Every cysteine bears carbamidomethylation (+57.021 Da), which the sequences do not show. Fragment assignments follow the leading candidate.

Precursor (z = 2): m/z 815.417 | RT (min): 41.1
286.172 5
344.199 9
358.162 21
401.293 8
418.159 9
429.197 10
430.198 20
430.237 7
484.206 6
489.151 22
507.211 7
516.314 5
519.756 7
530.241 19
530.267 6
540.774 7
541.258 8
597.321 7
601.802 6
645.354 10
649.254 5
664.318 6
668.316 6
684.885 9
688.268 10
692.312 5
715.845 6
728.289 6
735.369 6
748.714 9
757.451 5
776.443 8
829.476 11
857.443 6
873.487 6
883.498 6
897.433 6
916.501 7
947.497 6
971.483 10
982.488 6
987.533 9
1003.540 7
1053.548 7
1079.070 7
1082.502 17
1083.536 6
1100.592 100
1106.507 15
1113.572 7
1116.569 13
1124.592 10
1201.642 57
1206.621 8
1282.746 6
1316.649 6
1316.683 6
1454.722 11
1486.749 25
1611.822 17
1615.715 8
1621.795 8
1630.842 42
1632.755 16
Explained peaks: 645.35 is y5, 829.48 is y7, 916.50 is y8, 1003.54 is y9, 1100.59 is y10, 1201.64 is y11, 358.16 is b3, 429.20 is b4, 530.24 is b5
Best candidate: DELATPSSAILDIER (confidence 0.99)
PTMs: none
Chemical formula: C69H116N18O27
Matched intensity: 32%
Bond coverage: 7 of 14
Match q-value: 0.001
From protein: Aspartate-semialdehyde dehydrogenase (asd, P0A9R0)
Location: 188-202

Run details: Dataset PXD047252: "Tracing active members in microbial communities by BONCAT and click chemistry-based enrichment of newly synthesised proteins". Organisms in this study: Saccharomyces cerevisiae and Escherichia coli str. K-12 substr. W3110. Protease for the digest: trypsin. Instrument used: Bruker Daltonics timsTOF series.